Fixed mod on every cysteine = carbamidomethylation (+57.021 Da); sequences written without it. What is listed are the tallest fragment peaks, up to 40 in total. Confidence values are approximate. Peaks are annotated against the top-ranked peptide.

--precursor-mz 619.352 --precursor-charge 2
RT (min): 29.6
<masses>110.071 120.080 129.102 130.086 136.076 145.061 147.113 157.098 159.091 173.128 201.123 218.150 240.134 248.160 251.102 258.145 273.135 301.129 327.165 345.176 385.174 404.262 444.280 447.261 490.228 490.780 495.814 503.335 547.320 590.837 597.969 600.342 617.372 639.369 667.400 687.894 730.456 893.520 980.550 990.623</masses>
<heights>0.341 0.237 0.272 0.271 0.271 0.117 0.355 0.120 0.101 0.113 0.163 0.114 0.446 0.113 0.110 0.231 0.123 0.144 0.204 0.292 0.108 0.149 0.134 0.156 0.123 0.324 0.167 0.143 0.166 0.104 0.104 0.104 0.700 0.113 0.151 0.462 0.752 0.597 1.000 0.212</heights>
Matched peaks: 147.113 is y1 +K, 404.262 is y3 +TR, 503.335 is y4 +V, 617.372 is y5 +N, 730.456 is y6 +L, 893.520 is y7 +Y, 447.261 is y7^2+, 980.550 is y8 +S, 490.780 is y8^2+, 547.320 is y9^2+ +L, 590.837 is y10^2+ +S, 145.061 is b2 +GS, 258.145 is b3 +L, 345.176 is b4 +S, 129.102 is y1-H2O, 130.086 is y1-NH3, 600.342 is y5-NH3, 240.134 is b3-H2O, 327.165 is b4-H2O, 490.228 is b5-H2O, 173.128 is internal SL-CO, 201.123 is internal SL, 251.102 is internal SY, 136.076 is Imm-Y
Call: GSLSYLNVTRK (0.99)
Modified residues: none
Theoretical neutral mass: 1236.6826 Da
Explained intensity: 72%
Backbone bonds with an ion: 9 of 10

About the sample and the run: The specimen is from Homo sapiens. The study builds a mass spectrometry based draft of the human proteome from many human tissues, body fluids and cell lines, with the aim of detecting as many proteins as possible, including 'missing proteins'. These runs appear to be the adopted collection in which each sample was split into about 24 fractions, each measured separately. Proteins were cut into peptides with trypsin. Tandem mass spectra were obtained by HCD.